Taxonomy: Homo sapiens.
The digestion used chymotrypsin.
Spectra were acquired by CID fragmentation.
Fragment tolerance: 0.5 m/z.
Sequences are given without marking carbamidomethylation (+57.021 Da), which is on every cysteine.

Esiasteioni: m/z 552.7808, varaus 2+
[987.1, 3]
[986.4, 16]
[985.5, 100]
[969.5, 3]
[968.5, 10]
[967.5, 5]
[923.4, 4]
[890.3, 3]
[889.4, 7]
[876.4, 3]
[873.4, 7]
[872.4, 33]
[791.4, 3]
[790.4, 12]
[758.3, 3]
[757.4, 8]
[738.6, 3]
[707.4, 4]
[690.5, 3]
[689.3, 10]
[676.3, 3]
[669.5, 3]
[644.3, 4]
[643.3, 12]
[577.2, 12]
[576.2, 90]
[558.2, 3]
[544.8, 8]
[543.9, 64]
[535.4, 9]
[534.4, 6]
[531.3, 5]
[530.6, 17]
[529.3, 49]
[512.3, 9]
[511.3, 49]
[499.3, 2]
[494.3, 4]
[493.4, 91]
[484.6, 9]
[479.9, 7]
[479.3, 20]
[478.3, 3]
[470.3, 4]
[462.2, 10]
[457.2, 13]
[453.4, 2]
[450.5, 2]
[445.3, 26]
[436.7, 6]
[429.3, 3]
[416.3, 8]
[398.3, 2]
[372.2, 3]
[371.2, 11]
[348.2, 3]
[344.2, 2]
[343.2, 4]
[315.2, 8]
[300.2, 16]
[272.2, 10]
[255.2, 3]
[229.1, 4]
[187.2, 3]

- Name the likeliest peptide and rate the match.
  NSLTINNDIT
Confidence: confident

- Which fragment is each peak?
  315.2	b3
348.2	y3
398.3	b4-H2O
416.3	b4
462.2	y4
511.3	b5-H2O
529.3	b5
543.9	precursor-H2O++
558.2	y5-H2O
576.2	y5
577.2	y5 iso1
643.3	b6
644.3	b6 iso1
689.3	y6
690.5	y6 iso1
757.4	b7
758.3	b7 iso1
790.4	y7
791.4	y7 iso1
872.4	b8
873.4	b8 iso1
967.5	b9-H2O
968.5	b9-NH3
969.5	b9-NH3 iso1
985.5	b9
986.4	b9 iso1

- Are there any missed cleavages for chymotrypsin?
  Cleavage did not occur after L3; the total is 1.

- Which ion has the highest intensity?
  m/z 985.5 is identified as b9, representing the first 9 residues (NSLTINNDI), charge 1+.

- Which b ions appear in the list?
  b3, b4, b5, b6, b7, b8 and b9.